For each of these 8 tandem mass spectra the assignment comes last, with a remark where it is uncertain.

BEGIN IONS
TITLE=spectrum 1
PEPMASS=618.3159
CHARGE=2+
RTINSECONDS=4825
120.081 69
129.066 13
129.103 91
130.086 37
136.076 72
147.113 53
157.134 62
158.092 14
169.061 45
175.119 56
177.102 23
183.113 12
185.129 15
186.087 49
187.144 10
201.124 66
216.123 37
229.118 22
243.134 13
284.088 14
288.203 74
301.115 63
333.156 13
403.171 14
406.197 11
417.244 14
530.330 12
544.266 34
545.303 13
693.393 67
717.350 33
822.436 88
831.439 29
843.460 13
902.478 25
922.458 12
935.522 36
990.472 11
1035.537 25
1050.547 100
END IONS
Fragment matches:
- imm. Y, 136.08
- a2, 158.09
- b2-NH3, 169.06
- y1, 175.12
- b2, 186.09
- internal DI-CO, 201.12
- internal DI, 229.12
- internal IE, 243.13
- b3-NH3, 284.09
- y2, 288.20
- b3, 301.12
- internal IEY, 406.20
- y3, 417.24
- y4, 530.33
- y5, 693.39
- y6, 822.44
- y7, 935.52
- y8, 1050.55
ID: GQDIEYIEIR [high, 99%]

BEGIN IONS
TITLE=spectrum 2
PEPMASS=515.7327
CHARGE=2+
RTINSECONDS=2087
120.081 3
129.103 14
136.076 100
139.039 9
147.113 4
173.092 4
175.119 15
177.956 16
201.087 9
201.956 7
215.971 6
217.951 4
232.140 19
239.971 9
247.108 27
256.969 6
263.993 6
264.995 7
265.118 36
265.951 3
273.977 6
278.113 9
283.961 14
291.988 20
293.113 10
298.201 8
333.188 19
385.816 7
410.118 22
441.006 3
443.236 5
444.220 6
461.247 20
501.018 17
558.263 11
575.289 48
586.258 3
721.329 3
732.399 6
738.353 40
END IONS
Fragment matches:
- imm. Y, 136.08
- y1, 175.12
- y2, 232.14
- a2, 265.12
- internal YN, 278.11
- b2, 293.11
- y3, 333.19
- y4-H2O, 443.24
- y4-NH3, 444.22
- y4, 461.25
- y5-NH3, 558.26
- y5, 575.29
- y6-NH3, 721.33
- y6, 738.35
ID: EYYNQTGR [high, 99%]

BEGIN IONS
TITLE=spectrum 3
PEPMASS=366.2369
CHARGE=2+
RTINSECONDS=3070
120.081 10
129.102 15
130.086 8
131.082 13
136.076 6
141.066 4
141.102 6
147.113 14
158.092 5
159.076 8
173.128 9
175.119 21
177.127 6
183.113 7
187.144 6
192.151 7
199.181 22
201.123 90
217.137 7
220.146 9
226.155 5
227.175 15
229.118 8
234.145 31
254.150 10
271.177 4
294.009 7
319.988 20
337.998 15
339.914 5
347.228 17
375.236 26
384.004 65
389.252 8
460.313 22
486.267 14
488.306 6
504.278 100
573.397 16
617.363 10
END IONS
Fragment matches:
- y1-H2O, 129.10
- y1-NH3, 130.09
- a2, 131.08
- b2-H2O, 141.07
- y1, 147.11
- b2, 159.08
- y2, 234.15
- b3-H2O, 254.15
- y3, 347.23
- y4, 460.31
- y5, 573.40
ID: ASILLSK [fairly high, 95%]

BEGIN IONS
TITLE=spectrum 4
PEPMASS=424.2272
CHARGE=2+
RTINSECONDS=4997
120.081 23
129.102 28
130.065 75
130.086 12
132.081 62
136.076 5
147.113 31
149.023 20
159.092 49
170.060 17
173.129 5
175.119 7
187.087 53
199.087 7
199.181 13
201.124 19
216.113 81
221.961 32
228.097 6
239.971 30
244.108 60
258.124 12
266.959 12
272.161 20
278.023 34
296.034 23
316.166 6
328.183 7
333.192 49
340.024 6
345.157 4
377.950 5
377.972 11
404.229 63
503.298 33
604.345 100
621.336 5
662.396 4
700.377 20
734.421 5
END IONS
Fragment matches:
- y1-H2O, 129.10
- y1-NH3, 130.09
- y1, 147.11
- imm. W, 159.09
- a2, 216.11
- b2, 244.11
- internal SAL, 272.16
- y2-NH3, 316.17
- y2, 333.19
- y5, 604.35
ID: WGSALWK [very low, 25%]

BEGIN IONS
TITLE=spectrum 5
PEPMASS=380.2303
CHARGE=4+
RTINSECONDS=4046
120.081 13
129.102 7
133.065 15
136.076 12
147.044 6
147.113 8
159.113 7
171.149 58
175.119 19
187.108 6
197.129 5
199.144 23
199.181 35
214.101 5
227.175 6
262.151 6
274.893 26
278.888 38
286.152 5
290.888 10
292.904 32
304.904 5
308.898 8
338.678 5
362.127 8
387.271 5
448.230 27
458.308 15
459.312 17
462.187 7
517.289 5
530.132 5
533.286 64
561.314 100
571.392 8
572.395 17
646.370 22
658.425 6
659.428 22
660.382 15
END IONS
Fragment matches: none
ID: not identified

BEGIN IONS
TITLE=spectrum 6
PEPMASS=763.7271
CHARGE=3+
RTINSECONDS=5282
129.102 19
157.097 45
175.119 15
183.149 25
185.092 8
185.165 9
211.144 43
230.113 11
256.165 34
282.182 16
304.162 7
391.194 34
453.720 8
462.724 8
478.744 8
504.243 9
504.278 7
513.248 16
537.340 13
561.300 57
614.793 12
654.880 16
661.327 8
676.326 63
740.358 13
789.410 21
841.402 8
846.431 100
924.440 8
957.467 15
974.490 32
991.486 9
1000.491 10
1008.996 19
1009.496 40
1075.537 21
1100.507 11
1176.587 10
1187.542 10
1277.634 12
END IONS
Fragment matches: none
ID: no reliable match

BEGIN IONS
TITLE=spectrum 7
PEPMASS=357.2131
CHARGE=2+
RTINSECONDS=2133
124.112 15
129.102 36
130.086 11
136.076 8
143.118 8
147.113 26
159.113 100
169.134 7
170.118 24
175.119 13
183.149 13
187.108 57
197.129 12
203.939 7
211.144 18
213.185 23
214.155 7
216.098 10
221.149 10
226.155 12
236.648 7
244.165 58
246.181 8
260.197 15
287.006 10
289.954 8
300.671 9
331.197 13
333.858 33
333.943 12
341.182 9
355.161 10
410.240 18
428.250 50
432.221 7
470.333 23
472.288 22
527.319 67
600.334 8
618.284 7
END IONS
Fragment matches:
- y1-H2O, 129.10
- y1-NH3, 130.09
- y1, 147.11
- b2-H2O, 197.13
- y2-H2O, 226.16
- y2, 244.17
- y3, 331.20
- y4-H2O, 410.24
- y4, 428.25
ID: TLAPSPK [medium, 80%]

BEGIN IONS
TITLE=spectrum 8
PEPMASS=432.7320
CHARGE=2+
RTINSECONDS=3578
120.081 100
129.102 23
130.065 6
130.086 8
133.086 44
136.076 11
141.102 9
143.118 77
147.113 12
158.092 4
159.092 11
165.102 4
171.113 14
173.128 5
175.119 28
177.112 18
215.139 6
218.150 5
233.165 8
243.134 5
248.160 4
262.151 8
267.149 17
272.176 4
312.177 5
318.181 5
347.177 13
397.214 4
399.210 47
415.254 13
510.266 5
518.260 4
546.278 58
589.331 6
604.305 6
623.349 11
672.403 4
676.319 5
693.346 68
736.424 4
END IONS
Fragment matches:
- imm. F, 120.08
- a2, 143.12
- y1-NH3, 158.09
- b2, 171.11
- y1, 175.12
- y2, 312.18
- b3, 318.18
- y5++, 347.18
- y3, 399.21
- y4, 546.28
- y5-NH3, 676.32
- y5, 693.35
ID: GIFFSHR at M+1 [medium, 80%]

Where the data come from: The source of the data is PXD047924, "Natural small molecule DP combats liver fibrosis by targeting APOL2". Organism of origin: Homo sapiens. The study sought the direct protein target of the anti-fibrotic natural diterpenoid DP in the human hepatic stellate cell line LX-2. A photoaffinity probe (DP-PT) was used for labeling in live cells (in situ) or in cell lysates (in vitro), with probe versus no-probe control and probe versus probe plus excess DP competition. Sample details: strain: LX-2; material: hepatic stellate cell lysate (in vitro labeling); comparison: 10 µM DP-PT probe versus no-probe control. Proteolysis: trypsin. Note that the data were acquired on Q Exactive with HCD fragmentation.